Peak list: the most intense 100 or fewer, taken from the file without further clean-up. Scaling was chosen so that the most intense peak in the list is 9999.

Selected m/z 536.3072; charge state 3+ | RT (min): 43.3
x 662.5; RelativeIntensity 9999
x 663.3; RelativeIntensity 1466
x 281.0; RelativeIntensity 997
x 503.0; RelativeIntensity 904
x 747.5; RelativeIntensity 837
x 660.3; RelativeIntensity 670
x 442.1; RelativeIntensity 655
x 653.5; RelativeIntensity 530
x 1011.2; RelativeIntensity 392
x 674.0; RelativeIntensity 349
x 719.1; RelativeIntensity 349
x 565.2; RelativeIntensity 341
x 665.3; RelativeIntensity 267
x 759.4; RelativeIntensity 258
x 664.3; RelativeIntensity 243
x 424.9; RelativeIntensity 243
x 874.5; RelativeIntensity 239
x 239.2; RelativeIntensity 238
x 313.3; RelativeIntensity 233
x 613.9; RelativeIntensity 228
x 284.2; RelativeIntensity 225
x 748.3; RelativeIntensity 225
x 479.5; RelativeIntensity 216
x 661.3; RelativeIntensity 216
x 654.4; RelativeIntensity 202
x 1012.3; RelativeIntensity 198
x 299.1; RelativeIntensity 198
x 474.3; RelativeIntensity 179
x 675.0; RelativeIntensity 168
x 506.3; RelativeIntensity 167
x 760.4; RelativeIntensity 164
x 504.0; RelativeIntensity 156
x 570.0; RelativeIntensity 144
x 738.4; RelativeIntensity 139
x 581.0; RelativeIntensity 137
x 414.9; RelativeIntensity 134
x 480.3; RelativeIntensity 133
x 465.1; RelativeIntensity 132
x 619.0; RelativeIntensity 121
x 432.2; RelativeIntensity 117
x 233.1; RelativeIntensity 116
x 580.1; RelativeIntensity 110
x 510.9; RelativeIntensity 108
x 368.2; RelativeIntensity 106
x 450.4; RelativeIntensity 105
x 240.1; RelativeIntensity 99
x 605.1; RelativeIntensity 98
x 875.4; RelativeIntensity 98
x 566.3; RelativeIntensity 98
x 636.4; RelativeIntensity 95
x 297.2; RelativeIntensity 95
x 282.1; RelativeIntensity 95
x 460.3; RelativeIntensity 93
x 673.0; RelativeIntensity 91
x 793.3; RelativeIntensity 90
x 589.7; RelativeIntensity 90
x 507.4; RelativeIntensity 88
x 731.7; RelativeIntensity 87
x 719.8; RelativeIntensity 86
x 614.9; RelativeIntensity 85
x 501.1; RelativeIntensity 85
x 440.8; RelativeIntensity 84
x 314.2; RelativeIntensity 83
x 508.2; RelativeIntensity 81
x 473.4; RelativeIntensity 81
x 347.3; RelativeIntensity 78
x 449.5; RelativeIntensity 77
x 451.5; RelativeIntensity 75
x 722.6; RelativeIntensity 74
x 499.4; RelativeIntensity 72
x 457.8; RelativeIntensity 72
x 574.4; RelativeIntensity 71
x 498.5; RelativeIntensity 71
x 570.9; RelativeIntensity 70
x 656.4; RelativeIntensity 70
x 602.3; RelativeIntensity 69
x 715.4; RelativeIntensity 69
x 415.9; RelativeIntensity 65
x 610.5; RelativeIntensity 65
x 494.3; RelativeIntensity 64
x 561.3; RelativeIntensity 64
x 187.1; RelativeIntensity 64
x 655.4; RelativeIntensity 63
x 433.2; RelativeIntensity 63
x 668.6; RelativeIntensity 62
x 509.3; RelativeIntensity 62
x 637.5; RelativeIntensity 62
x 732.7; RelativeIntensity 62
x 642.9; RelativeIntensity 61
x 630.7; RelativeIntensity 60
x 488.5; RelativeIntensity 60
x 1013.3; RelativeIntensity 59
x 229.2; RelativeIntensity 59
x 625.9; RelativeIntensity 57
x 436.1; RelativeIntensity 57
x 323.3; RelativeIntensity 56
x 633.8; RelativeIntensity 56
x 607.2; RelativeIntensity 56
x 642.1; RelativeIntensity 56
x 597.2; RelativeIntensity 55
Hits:
* LGIPSKHDVEALSIK: 0.99
PTMs: none
Calculated monoisotopic mass: 1605.9090 Da
Explained intensity: 54%
Bond coverage: 7 of 14
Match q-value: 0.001
Protein match: Poly granule-associated protein (PP_5008, Q88D20)
Species: Pseudomonas putida
Precursor neutral mass: 1605.900 Da
Order not fixed by the main ion series: S5-H7, E10-K15
Fragment ions: 284.2 b3, 424.9 b8 2+, 565.2 b11-H2O 2+, 613.9 y11 2+, 653.5 y12-H2O 2+, 660.3 y6, 661.3 y6 M+1, 662.5 y12 2+, 665.3 b13-H2O 2+, 719.1 y13 2+, 747.5 y14 2+, 759.4 y7, 760.4 y7 M+1, 874.5 y8, 875.4 y8 M+1

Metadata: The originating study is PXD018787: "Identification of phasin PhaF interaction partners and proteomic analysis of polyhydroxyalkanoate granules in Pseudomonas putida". The sample originates from Pseudomonas putida KT2440. The study identifies proteins interacting with the PHA granule phasin PhaF in Pseudomonas putida KT2440 by His6-PhaF pull-down compared with no-bait controls on Ni-Sepharose. Separately, the PHA granule-associated proteome was determined using granules isolated by glycerol or sucrose gradient methods from cells grown under nitrogen-limited, PHA-accumulating conditions. Conditions of this sample: strain: KT2440; material: soluble cell lysate, Ni-Sepharose eluate; treatment: His6-PhaF bait pull-down; medium: M63 nitrogen-limited minimal medium with 15 mM sodium octanoate; time: 24 hours; extract: Ni-Sepharose affinity elution. Proteins were subjected to digestion with trypsin. MS instrument: LTQ Orbitrap Velos | fragmentation: CID. Fragment m/z values are accurate only to about 0.5.